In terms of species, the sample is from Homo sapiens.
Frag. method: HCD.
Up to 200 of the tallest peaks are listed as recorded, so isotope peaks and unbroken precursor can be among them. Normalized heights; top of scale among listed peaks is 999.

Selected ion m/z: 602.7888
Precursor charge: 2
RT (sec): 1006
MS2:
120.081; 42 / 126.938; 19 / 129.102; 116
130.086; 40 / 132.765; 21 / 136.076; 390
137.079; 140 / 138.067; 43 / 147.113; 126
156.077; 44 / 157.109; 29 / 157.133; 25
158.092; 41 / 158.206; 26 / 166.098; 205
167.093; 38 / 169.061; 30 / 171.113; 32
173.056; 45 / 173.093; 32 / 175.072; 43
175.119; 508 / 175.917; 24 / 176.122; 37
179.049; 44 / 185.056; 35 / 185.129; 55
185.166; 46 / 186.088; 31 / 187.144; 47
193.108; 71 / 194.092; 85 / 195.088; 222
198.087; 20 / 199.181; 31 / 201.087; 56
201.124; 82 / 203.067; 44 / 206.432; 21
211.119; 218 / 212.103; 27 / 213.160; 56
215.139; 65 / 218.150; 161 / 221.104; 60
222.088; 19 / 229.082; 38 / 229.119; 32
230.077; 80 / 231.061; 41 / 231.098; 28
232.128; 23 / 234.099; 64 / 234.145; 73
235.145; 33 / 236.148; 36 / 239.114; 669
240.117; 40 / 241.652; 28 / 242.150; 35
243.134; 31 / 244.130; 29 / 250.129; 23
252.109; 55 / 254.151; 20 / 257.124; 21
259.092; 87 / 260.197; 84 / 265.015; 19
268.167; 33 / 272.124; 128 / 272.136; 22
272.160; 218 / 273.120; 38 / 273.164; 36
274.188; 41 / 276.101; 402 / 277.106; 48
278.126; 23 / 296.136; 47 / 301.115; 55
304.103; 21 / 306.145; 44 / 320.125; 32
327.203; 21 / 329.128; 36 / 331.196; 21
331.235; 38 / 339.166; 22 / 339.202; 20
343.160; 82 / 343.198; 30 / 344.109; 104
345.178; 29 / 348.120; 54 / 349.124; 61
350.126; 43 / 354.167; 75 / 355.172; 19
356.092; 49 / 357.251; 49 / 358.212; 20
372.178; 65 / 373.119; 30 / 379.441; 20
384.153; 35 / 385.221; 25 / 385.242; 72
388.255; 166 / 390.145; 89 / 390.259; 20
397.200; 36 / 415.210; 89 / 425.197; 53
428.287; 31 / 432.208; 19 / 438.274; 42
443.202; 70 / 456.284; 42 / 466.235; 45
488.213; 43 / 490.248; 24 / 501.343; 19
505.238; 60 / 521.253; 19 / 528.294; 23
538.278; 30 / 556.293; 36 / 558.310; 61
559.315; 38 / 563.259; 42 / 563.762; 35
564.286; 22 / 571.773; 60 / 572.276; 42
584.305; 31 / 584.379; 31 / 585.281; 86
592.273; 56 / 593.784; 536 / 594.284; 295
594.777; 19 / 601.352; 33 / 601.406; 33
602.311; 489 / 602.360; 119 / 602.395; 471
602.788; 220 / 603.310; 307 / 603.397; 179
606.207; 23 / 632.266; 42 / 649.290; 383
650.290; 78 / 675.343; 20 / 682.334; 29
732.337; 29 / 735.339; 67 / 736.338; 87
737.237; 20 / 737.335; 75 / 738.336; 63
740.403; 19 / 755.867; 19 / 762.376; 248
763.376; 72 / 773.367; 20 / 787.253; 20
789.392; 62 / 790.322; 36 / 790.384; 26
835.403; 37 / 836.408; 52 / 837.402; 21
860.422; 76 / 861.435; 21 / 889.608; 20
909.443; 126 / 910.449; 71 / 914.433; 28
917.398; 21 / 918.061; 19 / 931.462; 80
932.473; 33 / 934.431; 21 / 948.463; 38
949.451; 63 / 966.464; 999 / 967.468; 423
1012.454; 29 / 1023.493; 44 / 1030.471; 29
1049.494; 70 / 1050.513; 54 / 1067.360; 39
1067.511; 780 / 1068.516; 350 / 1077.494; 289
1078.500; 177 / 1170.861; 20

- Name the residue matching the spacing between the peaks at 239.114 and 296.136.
  The gap amounts to 57.022; the matching residue is glycine (G) at residue mass 57.021.

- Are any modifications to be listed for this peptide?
  No, none.

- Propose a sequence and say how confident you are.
  HTGFLGSSQDR [0.99]

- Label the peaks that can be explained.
  966.46: y9
1067.51: y10
239.11: b2
593.78: p-H2O(2+)
175.12: y1
967.47: y9 isotope
649.29: y6
1068.52: y10 isotope
594.28: p-H2O(2+) isotope
762.38: y7
602.79: p(2+)
211.12: a2
909.44: y8
415.21: a4
650.29: y6 isotope
763.38: y7 isotope
910.45: y8 isotope
1049.49: y10-H2O
443.20: b4
505.24: y4
221.10: b2-H2O
592.27: y5
425.20: b4-H2O
296.14: b3
306.15: int TGF
175.07: int SS
488.21: y4-NH3
120.08: imm(F)
632.27: y6-NH3
158.09: y1-NH3
240.12: b2 isotope
273.12: y2-NH3
948.46: y9-H2O
176.12: y1 isotope
556.29: b5
171.11: int LG
538.28: b5-H2O
1012.45: b10-H2O
682.33: b7-H2O
345.18: int LGSS
157.11: y1-H2O
528.29: a5
278.13: b3-H2O
272.14: y2-H2O

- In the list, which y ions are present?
  y1, y4, y5, y6, y7, y8, y9 and y10.

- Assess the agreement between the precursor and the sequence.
  The error is -0.2 ppm relative to the theoretical m/z of 602.7889.